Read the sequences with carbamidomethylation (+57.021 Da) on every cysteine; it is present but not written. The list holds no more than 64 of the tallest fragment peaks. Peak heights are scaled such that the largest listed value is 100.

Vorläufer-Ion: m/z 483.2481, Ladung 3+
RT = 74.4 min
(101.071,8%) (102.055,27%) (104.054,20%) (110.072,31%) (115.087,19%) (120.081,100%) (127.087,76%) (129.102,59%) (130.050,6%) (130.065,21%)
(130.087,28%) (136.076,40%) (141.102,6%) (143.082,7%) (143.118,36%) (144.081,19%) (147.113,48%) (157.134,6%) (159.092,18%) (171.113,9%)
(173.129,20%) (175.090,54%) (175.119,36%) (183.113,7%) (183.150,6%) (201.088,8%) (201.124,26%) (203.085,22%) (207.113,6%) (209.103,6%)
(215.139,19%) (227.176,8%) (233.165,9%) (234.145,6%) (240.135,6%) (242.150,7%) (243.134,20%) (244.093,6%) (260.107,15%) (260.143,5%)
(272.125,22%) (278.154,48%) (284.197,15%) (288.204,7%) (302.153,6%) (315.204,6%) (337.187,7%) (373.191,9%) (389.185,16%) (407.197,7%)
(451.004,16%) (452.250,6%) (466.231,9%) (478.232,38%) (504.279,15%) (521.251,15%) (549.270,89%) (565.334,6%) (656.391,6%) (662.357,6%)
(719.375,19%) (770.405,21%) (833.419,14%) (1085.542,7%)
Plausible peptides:
1. AMGLLENGLAAEMK [secure, 99%]
PTMs: none
Monoisotopic mass: 1446.7211 Da
Error: +1.0 ppm
Backbone bonds with an ion: 11 of 13
Protein: Barttin (BSND, Q8WZ55)
Precursor neutral mass: 1446.722 Da
Residues the ladder does not order: A1-M2, L5-E6
Peaks accounted for: {"549.270": "y_5", "129.102": "y_1-18", "175.090": "a_2", "147.113": "y_1", "278.154": "y_2", "478.232": "y_4", "130.087": "y_1-17", "102.055": "E immonium", "272.125": "int AAE", "203.085": "b_2", "104.054": "M immonium", "719.375": "y_7", "389.185": "y_3-18", "284.197": "int GLL", "260.107": "b_3", "833.419": "y_8", "373.191": "b_4", "242.150": "int GLA", "407.197": "y_3", "662.357": "y_6", "302.153": "int MGL", "260.143": "y_2-18"}

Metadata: Species sampled: Homo sapiens. Sample conditions: material: kidney tissue; method: LC-MS/MS, Q Exactive HF. Proteins were subjected to digestion with trypsin. MS2 fragmentation method: HCD.